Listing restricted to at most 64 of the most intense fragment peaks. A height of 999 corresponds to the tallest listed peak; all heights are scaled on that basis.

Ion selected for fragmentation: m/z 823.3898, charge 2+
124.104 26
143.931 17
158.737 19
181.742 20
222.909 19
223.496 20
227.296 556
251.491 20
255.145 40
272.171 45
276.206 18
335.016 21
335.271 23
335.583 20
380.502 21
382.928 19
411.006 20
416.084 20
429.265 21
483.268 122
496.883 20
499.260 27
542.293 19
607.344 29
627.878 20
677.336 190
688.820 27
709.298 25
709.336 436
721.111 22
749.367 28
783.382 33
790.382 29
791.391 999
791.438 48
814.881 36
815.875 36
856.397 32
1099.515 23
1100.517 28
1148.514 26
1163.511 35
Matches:
1) LDNRYQPM[Oxidation]EPNPR: good
Mods: oxidation on M8 | Calculated mass: 1644.7678 Da | Error: -1.7 ppm | Share of listed intensity explained: 63% | Bonds covered: 5 of 12 | Protein match: Myeloperoxidase (MPO, P05164) | Protein positions: 512-524 | Protein's organism: Homo sapiens | Stretches of unproven order: L1-D2, N3-R4, Y5-Q6, P7-E9, P10-N11, P12-R13
Fragment assignments: 791.391 -> precursor-CH4SO^2 | 709.336 -> y11^2 | 677.336 -> y11-CH4SO^2 | 483.268 -> y4 | 272.171 -> y2 | 255.145 -> y2-NH3 | 814.881 -> precursor-NH3^2 | 1163.511 -> b9 | 856.397 -> y7 | 790.382 -> b6 | 1100.517 -> b9-CH4SO isotope | 499.260 -> b4 | 1099.515 -> b9-CH4SO

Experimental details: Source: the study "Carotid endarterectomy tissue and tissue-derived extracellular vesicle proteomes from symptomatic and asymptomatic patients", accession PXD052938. The origin of the sample is Homo sapiens. Carotid endarterectomy specimens from symptomatic and asymptomatic patients were dissected into the maximally diseased plaque zone and adjacent marginal zones. Extracellular vesicles were isolated from each region and profiled by label-free proteomics alongside a subset of intact tissues. The aim is to see how the plaque vesicle proteome differs by symptom status and tissue region. Protein digestion was performed with trypsin. Acquisition: HCD on Orbitrap Exploris 480.